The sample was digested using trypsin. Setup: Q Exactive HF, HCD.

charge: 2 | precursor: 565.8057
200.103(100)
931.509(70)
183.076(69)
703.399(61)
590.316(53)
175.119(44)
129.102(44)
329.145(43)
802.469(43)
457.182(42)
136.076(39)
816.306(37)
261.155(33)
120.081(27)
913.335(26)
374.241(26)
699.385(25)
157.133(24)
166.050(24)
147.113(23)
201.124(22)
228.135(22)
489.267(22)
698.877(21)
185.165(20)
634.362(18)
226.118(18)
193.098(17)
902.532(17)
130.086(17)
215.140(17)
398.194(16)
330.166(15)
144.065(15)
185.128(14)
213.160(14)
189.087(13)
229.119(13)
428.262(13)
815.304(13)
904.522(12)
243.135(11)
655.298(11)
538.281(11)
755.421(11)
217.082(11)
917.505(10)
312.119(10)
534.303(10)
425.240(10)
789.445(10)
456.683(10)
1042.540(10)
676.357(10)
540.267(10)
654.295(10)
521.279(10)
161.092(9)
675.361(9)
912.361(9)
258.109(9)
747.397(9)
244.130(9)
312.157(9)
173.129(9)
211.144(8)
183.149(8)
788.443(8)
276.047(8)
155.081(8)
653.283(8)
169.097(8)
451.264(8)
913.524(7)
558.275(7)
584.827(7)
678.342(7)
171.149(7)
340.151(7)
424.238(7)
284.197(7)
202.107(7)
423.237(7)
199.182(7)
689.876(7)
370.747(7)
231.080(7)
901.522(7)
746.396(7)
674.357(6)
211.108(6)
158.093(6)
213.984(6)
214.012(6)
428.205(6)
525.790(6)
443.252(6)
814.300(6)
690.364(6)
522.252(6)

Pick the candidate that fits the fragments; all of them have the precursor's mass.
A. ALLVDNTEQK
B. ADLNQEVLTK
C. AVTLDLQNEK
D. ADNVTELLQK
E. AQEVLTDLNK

(E)

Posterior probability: 0.99
Identified fragments: 129.102 y1-H2O | 130.086 y1-NH3 | 147.113 y1 | 183.076 b2-NH3 | 200.103 b2 | 244.130 y2-NH3 | 261.155 y2 | 312.119 b3-NH3 | 312.157 int(LTD-H2O) | 329.145 b3 | 330.166 int(LTD) | 374.241 y3 | 443.252 int(EVLT) | 489.267 y4 | 521.279 y9-H2O^2+ | 590.316 y5 | 703.399 y6 | 802.469 y7 | 931.509 y8 | 1042.540 y9-NH3